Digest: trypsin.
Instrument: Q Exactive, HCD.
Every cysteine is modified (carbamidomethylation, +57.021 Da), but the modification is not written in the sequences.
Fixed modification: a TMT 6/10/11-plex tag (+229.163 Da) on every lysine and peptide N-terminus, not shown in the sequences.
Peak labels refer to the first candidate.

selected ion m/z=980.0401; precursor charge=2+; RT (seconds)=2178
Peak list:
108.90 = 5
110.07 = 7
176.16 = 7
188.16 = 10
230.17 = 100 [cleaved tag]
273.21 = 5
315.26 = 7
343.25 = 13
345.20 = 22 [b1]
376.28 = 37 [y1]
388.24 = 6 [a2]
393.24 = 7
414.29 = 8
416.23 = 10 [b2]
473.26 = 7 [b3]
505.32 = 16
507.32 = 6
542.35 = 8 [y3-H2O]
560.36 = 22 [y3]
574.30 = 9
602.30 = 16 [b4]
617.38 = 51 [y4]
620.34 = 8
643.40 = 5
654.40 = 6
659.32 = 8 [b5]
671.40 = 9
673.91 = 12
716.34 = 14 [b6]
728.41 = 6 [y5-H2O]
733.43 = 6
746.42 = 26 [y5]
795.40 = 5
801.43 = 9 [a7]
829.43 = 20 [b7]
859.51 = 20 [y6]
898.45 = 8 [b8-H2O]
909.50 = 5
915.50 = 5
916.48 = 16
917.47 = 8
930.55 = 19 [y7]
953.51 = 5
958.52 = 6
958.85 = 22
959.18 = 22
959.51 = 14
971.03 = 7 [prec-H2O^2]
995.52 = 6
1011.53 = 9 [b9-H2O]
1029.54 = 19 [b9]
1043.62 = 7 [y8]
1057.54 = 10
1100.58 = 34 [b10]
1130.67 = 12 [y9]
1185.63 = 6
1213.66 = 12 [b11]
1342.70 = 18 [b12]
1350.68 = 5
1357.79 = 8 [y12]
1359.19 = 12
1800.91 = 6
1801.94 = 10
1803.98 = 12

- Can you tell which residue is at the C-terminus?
  Lysine, written K.

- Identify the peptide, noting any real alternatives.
  * DAGEGGLSLAIEGPSK, almost certain